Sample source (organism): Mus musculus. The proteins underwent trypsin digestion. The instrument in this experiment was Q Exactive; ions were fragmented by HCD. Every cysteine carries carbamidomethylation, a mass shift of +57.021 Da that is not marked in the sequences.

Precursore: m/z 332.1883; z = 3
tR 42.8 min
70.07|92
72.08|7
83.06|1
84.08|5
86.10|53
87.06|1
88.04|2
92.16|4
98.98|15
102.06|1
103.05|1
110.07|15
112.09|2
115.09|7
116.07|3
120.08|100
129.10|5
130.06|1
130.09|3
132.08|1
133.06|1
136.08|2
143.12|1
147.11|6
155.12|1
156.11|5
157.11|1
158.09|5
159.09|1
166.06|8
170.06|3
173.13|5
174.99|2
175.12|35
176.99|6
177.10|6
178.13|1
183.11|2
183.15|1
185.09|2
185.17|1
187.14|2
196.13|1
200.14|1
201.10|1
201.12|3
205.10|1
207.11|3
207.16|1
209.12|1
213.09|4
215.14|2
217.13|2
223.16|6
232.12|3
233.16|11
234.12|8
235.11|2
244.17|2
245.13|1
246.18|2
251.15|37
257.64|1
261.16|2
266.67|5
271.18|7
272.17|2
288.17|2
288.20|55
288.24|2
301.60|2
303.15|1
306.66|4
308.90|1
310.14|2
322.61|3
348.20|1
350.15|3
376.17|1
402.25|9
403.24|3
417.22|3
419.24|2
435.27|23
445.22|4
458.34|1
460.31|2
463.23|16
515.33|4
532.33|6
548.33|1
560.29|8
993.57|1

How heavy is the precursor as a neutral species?
The calculation (m/z − 1.00728) × 3 returns 993.543 Da.

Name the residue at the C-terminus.
It is arginine (R).

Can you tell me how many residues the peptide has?
8 residues.

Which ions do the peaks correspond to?
y1: 175.12
y2: 288.20
y3: 435.27
y4: 532.33
y4^2: 266.67
b2: 251.15
b4: 463.23
b4^2: 232.12
b5: 560.29
y1-H2O: 157.11
y1-NH3: 158.09
y2-NH3: 271.18
b4-H2O: 445.22
a2: 223.16
int(PD-CO): 185.09
int(PD): 213.09
int(PF-CO): 217.13
int(FL-CO): 233.16
int(PF): 245.13
int(FL): 261.16
int(PDP): 310.14
int(HPD): 350.15
imm P: 70.07
imm L/I: 86.10
imm D: 88.04
imm H: 110.07
imm R-NH3: 112.09
imm F: 120.08

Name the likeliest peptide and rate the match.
{"LHPDPFLR": "99%"}